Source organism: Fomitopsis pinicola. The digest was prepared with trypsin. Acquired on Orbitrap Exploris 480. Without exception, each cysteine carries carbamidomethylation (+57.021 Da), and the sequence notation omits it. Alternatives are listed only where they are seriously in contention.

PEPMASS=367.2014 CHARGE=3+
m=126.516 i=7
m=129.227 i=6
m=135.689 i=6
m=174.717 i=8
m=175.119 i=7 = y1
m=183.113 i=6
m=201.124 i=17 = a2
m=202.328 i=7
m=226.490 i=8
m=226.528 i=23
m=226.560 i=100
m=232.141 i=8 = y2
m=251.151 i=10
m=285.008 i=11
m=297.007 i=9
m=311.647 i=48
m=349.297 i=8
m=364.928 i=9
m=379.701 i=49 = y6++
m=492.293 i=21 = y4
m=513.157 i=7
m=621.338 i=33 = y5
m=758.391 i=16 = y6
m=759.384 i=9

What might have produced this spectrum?
LDLHEFLGR, firm